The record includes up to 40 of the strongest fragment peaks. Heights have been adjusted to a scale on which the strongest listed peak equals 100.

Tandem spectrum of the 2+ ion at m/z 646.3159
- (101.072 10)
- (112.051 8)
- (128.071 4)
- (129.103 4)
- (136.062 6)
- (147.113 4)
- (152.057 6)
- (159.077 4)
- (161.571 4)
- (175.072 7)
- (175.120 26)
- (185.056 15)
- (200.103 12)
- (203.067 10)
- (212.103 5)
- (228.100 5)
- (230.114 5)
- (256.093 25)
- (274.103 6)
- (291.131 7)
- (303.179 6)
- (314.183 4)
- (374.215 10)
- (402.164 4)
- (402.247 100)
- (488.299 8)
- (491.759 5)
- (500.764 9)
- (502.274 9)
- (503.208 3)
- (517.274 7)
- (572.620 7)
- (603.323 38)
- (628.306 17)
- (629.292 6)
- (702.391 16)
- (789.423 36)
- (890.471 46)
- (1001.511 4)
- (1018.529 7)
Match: DSAQTSVTQAQR
Match probability: 99%
Modifications: none | Elemental formula: C50H86N18O22 | Precursor mass error: +0.7 ppm | Share of listed intensity explained: 61% | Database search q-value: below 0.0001 | Taxon: Homo sapiens
Ions assigned: 101.07 -> imm Q | 159.08 -> int SA | 175.07 -> a2 | 175.12 -> y1 | 185.06 -> b2-18 | 200.10 -> int AQ | 203.07 -> b2 | 212.10 -> int QT-18 | 230.11 -> int QT | 256.09 -> b3-18 | 274.10 -> b3 | 303.18 -> y2 | 374.22 -> y3 | 402.16 -> b4 | 500.76 -> y9-18(2+) | 502.27 -> y4 | 503.21 -> b5 | 603.32 -> y5 | 702.39 -> y6 | 789.42 -> y7 | 890.47 -> y8 | 1001.51 -> y9-17 | 1018.53 -> y9

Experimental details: Species of origin: Homo sapiens. Experimental condition: time: 3 h; method: label-free. Proteolysis: trypsin. Precursor fragmentation: HCD.